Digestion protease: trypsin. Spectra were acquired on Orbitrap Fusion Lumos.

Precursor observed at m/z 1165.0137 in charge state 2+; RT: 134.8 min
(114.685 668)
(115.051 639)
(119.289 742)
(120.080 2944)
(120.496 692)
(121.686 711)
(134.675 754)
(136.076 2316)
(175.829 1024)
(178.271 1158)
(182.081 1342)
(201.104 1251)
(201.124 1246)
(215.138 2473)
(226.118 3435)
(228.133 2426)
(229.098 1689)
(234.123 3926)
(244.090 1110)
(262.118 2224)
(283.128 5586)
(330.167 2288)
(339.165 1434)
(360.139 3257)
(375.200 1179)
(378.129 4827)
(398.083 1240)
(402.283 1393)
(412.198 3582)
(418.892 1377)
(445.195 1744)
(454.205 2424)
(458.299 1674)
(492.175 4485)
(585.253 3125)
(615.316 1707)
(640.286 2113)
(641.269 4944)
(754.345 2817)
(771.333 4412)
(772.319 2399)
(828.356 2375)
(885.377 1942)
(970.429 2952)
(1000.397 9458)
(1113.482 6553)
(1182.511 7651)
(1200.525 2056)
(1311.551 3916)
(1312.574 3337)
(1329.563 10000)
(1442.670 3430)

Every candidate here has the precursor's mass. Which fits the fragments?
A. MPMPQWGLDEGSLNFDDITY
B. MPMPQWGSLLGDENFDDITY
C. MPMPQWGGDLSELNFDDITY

Final answer: C, MPMPQWGGDLSELNFDDITY.

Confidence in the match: secure
Marked peaks: {"y1": 182.08, "y2": 283.13, "b2": 229.10, "b3": 360.14, "b5": 585.25, "b6": 771.33, "b7": 828.36, "b8": 885.38, "b9": 1000.40, "b10": 1113.48, "b11": 1200.53, "b12": 1329.56, "b13": 1442.67, "y11-NH3": 1312.57, "b11-H2O": 1182.51, "b12-H2O": 1311.55, "a2": 201.10, "int(GG)": 115.05, "int(LS)": 201.12, "int(IT)": 215.14, "int(PQ)": 226.12, "int(LN)": 228.13, "int(NF-CO)": 234.12, "int(NF)": 262.12, "int(LSE)": 330.17, "int(LNF)": 375.20, "int(FDD)": 378.13, "int(PQW)": 412.20, "int(DLSE)": 445.20, "int(NFDD)": 492.18, "int(PQWGGD)": 641.27, "Imm-F": 120.08, "Imm-Y": 136.08}